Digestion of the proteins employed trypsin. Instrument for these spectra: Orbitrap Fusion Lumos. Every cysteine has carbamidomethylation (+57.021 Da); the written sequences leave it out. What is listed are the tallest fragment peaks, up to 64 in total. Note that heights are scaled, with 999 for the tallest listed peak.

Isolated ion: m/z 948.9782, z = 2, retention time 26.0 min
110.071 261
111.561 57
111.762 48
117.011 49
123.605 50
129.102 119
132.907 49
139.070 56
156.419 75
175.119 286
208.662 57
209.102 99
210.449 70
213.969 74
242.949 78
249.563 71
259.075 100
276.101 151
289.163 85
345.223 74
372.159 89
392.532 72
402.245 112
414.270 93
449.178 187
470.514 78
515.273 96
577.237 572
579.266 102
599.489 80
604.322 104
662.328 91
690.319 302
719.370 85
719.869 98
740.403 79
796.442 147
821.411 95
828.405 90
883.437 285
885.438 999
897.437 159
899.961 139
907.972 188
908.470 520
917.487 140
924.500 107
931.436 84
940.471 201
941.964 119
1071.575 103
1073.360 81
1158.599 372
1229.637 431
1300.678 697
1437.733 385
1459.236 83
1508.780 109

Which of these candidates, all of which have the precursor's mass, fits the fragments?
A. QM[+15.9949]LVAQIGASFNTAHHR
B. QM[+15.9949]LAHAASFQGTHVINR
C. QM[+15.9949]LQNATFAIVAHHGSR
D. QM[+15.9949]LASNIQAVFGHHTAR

B, which is QM[+15.9949]LAHAASFQGTHVINR. Matched b and y ions: 3 for A, 13 for B, 3 for C and 5 for D.

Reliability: 99%
Explained peaks: 175.119 = y1 | 289.163 = y2 | 402.245 = y3 | 796.442 = y7 | 924.500 = y8 | 1071.575 = y9 | 1158.599 = y10 | 1229.637 = y11 | 1300.678 = y12 | 1437.733 = y13 | 719.370 = y13²⁺ | 1508.780 = y14 | 276.101 = b2 | 259.075 = b2-NH3 | 372.159 = b3-NH3 | 579.266 = b5-H2O | 604.322 = b6-CH4SO | 940.471 = precursor-NH3²⁺ | 209.102 = int. AH | 110.071 = H immonium | 719.869 = y13²⁺ M+1